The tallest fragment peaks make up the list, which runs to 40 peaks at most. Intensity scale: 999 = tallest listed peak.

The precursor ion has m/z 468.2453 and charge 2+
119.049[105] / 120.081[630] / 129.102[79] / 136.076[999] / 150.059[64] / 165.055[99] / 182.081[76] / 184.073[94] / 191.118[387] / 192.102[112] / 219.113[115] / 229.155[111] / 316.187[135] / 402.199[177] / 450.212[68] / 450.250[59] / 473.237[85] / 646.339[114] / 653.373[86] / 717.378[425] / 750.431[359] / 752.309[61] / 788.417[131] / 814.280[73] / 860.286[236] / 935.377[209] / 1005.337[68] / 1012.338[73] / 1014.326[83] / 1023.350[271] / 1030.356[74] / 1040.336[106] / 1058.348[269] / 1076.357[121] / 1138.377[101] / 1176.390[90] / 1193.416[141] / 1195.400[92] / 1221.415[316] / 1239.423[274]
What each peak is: y3 316.187; y6 646.339; y7 717.378; y8 788.417; b2 219.113; a2 191.118; internal-ASKD 402.199; imm(F) 120.081
Shortlist:
1. FAASKDPTV (confident)
Modifications: none
Elemental formula: C42H66N10O14
Calculated monoisotopic mass: 934.4760 Da
Error: +0.1 ppm
Bond coverage: 4 of 8
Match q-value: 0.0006
Species: Homo sapiens
Precursor neutral mass: 934.476 Da
Stretches of unproven order: S4-D6, P7-V9

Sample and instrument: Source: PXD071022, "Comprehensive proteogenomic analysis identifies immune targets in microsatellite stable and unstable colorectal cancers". The sample under study is from Homo sapiens. Conditions of this sample: material: primary tumor tissue (rectum); clinical group: rectum adenocarcinoma; extract: HLA class I peptides (W6/32 immunoprecipitation). Note that the peptides were measured with no protease digestion. Analysis was carried out on Orbitrap Ascend.